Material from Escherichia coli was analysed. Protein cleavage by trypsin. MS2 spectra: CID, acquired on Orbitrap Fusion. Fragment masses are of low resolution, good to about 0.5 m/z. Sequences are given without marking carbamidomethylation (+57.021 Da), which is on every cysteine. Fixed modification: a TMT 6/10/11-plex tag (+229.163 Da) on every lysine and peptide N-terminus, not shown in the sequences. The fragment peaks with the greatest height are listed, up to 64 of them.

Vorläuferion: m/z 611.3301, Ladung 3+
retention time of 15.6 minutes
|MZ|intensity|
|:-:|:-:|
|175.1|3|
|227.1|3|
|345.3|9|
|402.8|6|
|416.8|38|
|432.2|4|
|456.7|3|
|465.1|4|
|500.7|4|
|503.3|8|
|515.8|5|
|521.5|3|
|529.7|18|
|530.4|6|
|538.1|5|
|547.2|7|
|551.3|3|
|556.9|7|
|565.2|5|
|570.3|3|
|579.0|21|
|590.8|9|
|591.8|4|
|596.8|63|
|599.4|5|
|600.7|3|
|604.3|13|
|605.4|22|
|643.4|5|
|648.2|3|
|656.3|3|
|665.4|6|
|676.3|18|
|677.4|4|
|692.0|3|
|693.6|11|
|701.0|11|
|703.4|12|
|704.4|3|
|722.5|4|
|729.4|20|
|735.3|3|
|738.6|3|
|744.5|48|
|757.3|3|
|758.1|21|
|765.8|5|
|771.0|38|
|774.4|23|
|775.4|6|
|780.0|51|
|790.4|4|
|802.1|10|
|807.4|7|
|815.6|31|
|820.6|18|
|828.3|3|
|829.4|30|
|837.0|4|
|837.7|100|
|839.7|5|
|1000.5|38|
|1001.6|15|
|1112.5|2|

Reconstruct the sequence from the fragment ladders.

The precursor ion (m/z 611.3301, charge 3+) has a neutral mass of 1830.968 Da.

Reading from the C-terminal end, the y series starts at water plus a proton (19.018):
y1 175.1: +156.1 = R
y? 432.2: +257.1 = a gap that may be A + W, or C(+57.02) + P, or E + Q, or R + T (this step gives no order)
y? 503.3: +71.1 = A
y? 604.3: +101.0 = T
y? 703.4: +99.1 = V
y? 774.4: +71.0 = A
y? 1000.5: +226.1 = a gap that may be E + P, or L/I + L/I (this step gives no order)
Subtract the last y ion from the whole peptide (MH+): 831.5 = a gap, not read here

b-ion series, N-terminus onward, starting at 1.007 (a proton):
b1 345.3: +344.3 = D with the terminal +229.16
b3 547.2: +201.9 = a gap that may be A + M, or D + S, or T + T (this step gives no order)
b4 676.3: +129.1 = E

The complement of y 1000.5 lies 156.2 from b 676.3: R

That gives D(201.9 Da)ER(226.1 Da)AVTA(257.1 Da)R; these steps do not settle the rest.

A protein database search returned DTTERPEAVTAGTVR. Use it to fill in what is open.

The gap of 201.9 is TT, calculated 202.095.
The gap of 226.1 is PE, calculated 226.095.
The gap of 257.1 is GTV, calculated 257.138.
The whole peptide comes to 1830.964 Da, against 1830.968 measured.

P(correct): 99%
Annotation: 780.0: b13++, 744.5: y14++, 1000.5: y10, 771.0: b13-H2O++, 416.8: b5++, 829.4: b14++, 774.4: y8, 605.4: prec-H2O+++, 579.0: y11++, 729.4: b12++, 820.6: b14-H2O++, 676.3: b4, 529.7: b7++, 1001.6: y10 M+1, 604.3: y6, 703.4: y7, 693.6: y13++, 701.0: b11++, 345.3: b1, 503.3: y5, 547.2: b3, 665.4: b10++, 775.4: y8 M+1, 643.4: y12++, 565.2: b8++, 677.4: b4 M+1, 500.7: y10++, 432.2: y4, 656.3: b10-H2O++, 704.4: y7 M+1, 175.1: y1, 1112.5: b8-NH3